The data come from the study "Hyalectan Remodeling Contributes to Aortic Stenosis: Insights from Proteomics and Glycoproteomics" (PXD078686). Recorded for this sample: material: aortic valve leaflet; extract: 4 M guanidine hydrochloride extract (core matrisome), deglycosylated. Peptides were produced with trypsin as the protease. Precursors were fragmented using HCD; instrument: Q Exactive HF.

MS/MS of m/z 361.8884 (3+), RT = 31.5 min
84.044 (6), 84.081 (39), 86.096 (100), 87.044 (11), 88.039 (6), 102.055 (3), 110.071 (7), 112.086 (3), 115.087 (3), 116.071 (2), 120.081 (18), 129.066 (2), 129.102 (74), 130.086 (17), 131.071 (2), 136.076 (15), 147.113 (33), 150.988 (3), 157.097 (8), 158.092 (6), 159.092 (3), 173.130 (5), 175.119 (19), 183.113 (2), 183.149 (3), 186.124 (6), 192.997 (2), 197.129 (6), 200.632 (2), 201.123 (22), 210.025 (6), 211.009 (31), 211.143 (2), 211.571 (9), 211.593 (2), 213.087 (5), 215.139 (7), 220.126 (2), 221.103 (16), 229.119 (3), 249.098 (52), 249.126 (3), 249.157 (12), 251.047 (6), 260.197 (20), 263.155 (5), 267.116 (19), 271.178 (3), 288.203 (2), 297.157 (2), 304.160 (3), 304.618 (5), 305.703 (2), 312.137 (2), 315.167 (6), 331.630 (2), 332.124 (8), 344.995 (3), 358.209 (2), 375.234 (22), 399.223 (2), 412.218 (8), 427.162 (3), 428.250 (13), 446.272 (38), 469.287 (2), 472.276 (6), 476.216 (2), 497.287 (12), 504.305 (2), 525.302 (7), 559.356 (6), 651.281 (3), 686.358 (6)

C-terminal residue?
Residue: arginine (R).

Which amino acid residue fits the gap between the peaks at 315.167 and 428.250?
A gap of 113.083 fits leucine or isoleucine (L/I), residue mass 113.084.

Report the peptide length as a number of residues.
10 residues.

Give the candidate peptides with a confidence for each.
GKEIPLASLR [0.99]

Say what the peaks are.
84.044,E-H2O immonium
84.081,K-NH3 immonium
86.096,L/I immonium
102.055,E immonium
112.086,R-NH3 immonium
158.092,y_1-NH3
175.119,y_1
186.124,b_2
263.155,b_5(2+)
271.178,y_2-NH3
288.203,y_2
297.157,b_3-H2O
315.167,b_3
358.209,y_3-NH3
375.234,y_3
428.250,b_4
446.272,y_4
525.302,b_5
559.356,y_5

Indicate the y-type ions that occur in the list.
y1, y2, y3, y4 and y5.

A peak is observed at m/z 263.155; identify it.
The peak at m/z 263.155 is the ion b_5(2+), which here means the first 5 residues (GKEIP), charge 2+.

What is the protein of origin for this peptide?
Collagen alpha-1(VIII) chain (COL8A1, P27658), residues 108 to 117.

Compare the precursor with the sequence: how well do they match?
m/z calculated: 361.8889. Resulting error: -1.3 ppm.